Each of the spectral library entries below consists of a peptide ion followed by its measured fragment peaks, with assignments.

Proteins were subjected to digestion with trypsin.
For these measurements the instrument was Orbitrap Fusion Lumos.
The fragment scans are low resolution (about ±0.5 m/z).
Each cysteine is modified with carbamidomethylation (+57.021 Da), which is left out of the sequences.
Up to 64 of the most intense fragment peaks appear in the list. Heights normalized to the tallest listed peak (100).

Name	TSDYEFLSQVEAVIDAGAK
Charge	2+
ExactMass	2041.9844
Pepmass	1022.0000
251.1[5]
275.2[6] <y3>
279.1[4]
286.1[8] <b3-H2O>
293.2[9]
300.2[5]
304.1[16] <b3>
346.2[18] <y4>
408.2[8]
428.2[5] <y9-H2O^2>
439.2[11] <a4>
440.2[7]
449.2[5] <b4-H2O>
461.3[25] <y5>
467.3[7] <b4>
495.2[7]
510.3[4]
515.3[8]
527.3[5]
541.3[4]
550.3[4]
555.3[6]
560.2[5]
568.3[6] <a5>
574.4[30] <y6>
578.3[11] <b5-H2O>
580.4[4]
596.2[16] <b5>
614.3[12]
628.4[5]
642.4[5]
664.3[5]
673.4[18] <y7>
681.3[4]
698.3[7]
707.4[5]
709.4[7]
715.4[6] <a6>
725.3[12] <b6-H2O>
727.4[8] <y8-NH3>
743.5[10] <b6>
744.5[26] <y8>
755.4[5]
775.4[4]
811.5[5]
828.5[5] <a7>
838.4[7] <b7-H2O>
855.5[4] <y9-H2O>
856.5[12] <y9-NH3 or b7>
873.6[41] <y9>
972.6[39] <y10>
1083.6[15] <y11-NH3>
1100.7[26] <y11>
1134.6[4]
1152.6[6] <b10-H2O>
1169.6[4] <y12-H2O>
1170.6[10] <b10 or y12-NH3>
1187.7[100] <y12>
1282.7[6]
1300.7[52] <y13>
1429.9[5] <y14-H2O>
1447.8[46] <y14>
1558.9[4] <y15-H2O>
1576.9[16] <y15>
Estimated confidence: very high

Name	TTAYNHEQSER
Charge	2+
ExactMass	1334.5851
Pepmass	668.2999
175.1[16] <y1 or a2>
256.2[25] <b3-H2O>
360.1[16]
393.3[16] <y6^2>
450.2[21] <y7^2>
455.4[13]
497.8[12]
512.9[18]
514.2[12]
519.1[35] <y4>
523.0[21]
531.9[52] <y8^2>
536.3[12]
542.0[20]
544.3[13]
550.9[14]
553.8[14]
555.0[18]
557.0[17]
558.8[24]
560.1[11]
564.5[12]
567.5[98] <y9^2>
571.5[13]
572.5[20]
575.4[12]
579.1[16]
581.0[18]
584.6[18]
587.2[13]
589.6[14]
591.6[19]
600.7[18]
606.3[16]
609.1[21]
613.5[20]
617.6[54] <y10^2>
618.5[12]
619.6[19]
624.0[19]
626.8[34]
629.0[23]
632.7[65]
633.6[14]
637.0[29]
637.9[15]
646.6[17]
648.3[49] <y5>
650.6[31]
651.4[15]
659.2[43] <parent-H2O^2>
660.0[100]
688.3[13] <b6>
768.0[12]
785.4[67] <y6>
817.4[15] <b7>
830.8[11]
839.7[19]
865.3[13]
882.4[16] <y7-NH3>
899.4[91] <y7>
1062.6[70] <y8>
1116.6[11]
1133.5[64] <y9>
Estimated confidence: very high

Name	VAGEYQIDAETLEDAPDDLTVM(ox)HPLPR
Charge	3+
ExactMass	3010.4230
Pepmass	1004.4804
258.2[10]
272.3[10] <y2>
292.2[14]
328.2[9]
357.3[15] <b4>
399.2[9]
421.2[10]
482.4[38] <y4>
512.3[12]
520.3[10] <b5>
619.4[24] <y5>
631.4[8] <b6-NH3>
641.4[11]
648.3[12] <b6>
659.4[9]
671.9[12]
702.4[10]
703.7[29]
704.6[11]
730.6[10] <y13-H2O^2>
739.7[16] <y13^2>
761.4[11] <b7>
766.5[21] <y6>
801.6[12]
828.5[10]
861.7[10] <y15^2>
865.5[17] <y7>
876.4[9] <b8>
902.6[17]
916.8[9]
918.3[10] <y16^2>
966.6[27] <y8>
968.7[10] <y17^2>
998.4[14]
1015.7[19]
1051.6[9]
1059.5[8] <b10-NH3>
1064.7[8]
1068.7[11] <y19^2>
1076.6[10] <b10>
1079.7[23] <y9>
1094.4[12]
1116.7[9]
1126.3[21] <y20^2>
1130.7[16]
1138.4[14]
1152.4[22]
1159.6[11] <b11-H2O>
1177.6[11] <b11>
1182.8[14] <y21^2>
1194.7[21] <y10>
1237.8[13] <y22-H2O^2>
1246.8[13] <y22^2>
1309.7[15] <y11>
1342.8[82]
1388.8[11] <y12-H2O>
1406.8[100] <y12>
1413.8[26]
1477.8[33] <y13>
1528.8[23]
1592.8[27] <y14>
1657.8[18]
1721.8[25] <y15>
1835.0[10] <y16>
Estimated confidence: very high

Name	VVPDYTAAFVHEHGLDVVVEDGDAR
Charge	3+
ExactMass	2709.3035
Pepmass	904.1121
171.1[21] <a2>
213.1[26]
246.2[34] <y2>
376.2[17]
418.2[28] <y4>
530.4[10]
533.3[12] <y5>
619.4[14]
662.4[24] <y6>
691.4[14] <y13^2>
721.2[10]
761.4[40] <y7>
766.4[14]
777.6[43]
789.4[17] <a8>
795.5[10]
798.2[13]
817.6[10] <b8>
824.6[37] <y15^2>
827.5[19]
832.5[16]
838.5[38] <y23^3>
860.5[37] <y8>
865.4[14]
868.5[13]
874.1[31] <y16^2>
877.0[36]
881.7[10]
887.5[10]
894.6[10]
947.5[22] <y17^2>
948.1[28]
959.5[38] <y9>
983.2[59] <y18^2>
1002.6[14]
1006.5[12]
1018.7[75] <y19^2>
1028.1[23]
1037.6[11]
1069.3[68] <y20^2>
1074.6[36] <y10>
1084.6[19]
1131.7[19]
1134.7[12]
1142.0[24]
1150.8[76] <y21^2>
1170.5[10] <y11-NH3>
1177.8[13]
1187.7[18] <y11>
1192.6[11]
1196.6[12]
1198.9[12]
1208.3[62] <y22^2>
1244.7[63] <y12>
1247.8[14] <y23-H2O^2>
1256.9[100] <y23^2>
1268.7[14] <b24^2>
1381.7[61] <y13>
1402.8[10]
1510.8[36] <y14>
1553.8[12]
1647.8[42] <y15>
1746.8[13] <y16>
1892.9[10]
Estimated confidence: very high

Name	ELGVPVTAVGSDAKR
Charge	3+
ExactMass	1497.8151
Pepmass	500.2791
169.2[10]
173.1[22]
175.2[3] <y1>
197.2[9]
199.3[2]
201.3[4]
215.3[11]
225.2[5] <b2-H2O>
243.3[3] <b2>
254.2[3]
298.2[6]
300.2[6] <b3>
321.8[5]
351.3[4]
353.3[17]
366.8[4] <y7^2>
367.8[17] <y11^3>
369.3[10]
371.2[4] <a4>
374.4[4] <y3>
381.2[3] <b4-H2O>
382.3[5]
399.4[3] <b4>
413.3[5]
416.4[13]
443.5[3]
453.0[19] <y9^2>
468.4[6]
482.3[2]
507.3[2]
512.3[29]
513.0[7]
525.4[3]
542.1[16] <y11-H2O^2>
545.3[5]
550.9[100] <y11^2>
556.4[3]
558.6[3]
567.6[10]
568.4[3]
576.4[7] <y5>
598.3[5]
600.4[4] <y12^2>
624.5[3]
629.1[9] <y13^2>
632.5[8]
633.4[40] <y6>
640.6[6]
642.4[28]
650.1[33]
657.3[16]
732.4[23] <y7>
739.4[3]
757.4[9]
772.4[6]
797.5[3]
803.4[20] <y8>
857.4[7]
868.5[2]
886.5[17] <y9-H2O>
904.5[65] <y9>
1003.6[9] <y10>
1023.5[18]
1100.7[5] <y11>
Estimated confidence: very high